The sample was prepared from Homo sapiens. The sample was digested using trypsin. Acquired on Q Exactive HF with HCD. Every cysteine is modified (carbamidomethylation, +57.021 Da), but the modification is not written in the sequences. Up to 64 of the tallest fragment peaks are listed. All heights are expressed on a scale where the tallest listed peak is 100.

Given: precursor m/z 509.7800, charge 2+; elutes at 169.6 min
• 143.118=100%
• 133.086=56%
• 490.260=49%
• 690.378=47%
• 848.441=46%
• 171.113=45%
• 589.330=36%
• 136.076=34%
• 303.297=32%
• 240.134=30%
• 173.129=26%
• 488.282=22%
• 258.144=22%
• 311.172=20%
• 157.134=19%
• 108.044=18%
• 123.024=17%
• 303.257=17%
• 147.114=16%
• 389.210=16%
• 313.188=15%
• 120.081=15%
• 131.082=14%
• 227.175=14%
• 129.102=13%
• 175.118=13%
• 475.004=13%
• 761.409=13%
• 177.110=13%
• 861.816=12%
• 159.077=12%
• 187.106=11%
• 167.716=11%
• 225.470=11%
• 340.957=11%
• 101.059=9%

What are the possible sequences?
#1 GLSATVTGGQK	99%

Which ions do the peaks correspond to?
143.118 (a2); 490.260 (y5); 690.378 (y7); 848.441 (y9); 171.113 (b2); 589.330 (y6); 240.134 (b3-18); 258.144 (b3); 311.172 (b4-18); 147.114 (y1); 389.210 (y4); 131.082 (internal SA-28); 129.102 (y1-18); 761.409 (y8); 159.077 (internal SA)